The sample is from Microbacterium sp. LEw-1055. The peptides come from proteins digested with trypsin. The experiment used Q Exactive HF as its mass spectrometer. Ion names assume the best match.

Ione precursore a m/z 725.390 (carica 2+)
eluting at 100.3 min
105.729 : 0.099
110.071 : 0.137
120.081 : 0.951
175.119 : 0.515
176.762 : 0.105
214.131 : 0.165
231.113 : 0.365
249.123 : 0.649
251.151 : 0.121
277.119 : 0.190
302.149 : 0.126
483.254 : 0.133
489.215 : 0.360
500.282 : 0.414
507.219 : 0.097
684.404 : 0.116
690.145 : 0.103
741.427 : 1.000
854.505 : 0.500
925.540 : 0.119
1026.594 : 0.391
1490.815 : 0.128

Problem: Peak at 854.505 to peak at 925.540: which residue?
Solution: Taking the difference yields 71.035, in agreement with alanine (A), residue mass 71.037.

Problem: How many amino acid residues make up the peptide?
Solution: Residue count: 13.

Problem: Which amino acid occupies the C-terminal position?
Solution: Arginine (R)

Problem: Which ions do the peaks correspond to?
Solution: 175.12 -> y1 +R; 500.28 -> y4 +PVE; 684.40 -> y6 +AI; 741.43 -> y7 +G; 854.51 -> y8 +I; 925.54 -> y9 +A; 1026.59 -> y10 +T; 277.12 -> b2 +EF; 483.25 -> y4-NH3; 507.22 -> b4-H2O; 249.12 -> a2; 120.08 -> imm F

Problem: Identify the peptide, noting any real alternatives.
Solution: EFFTAIGAIPVER (prob. 0.99)

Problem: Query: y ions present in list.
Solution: y1, y4, y6, y7, y8, y9 and y10.

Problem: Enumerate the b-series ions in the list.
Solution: b2.

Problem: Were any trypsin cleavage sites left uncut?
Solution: Missed cleavages: none.

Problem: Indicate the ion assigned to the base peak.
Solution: m/z 741.427, ion y7, the last 7 residues (GAIPVER), charge 1+.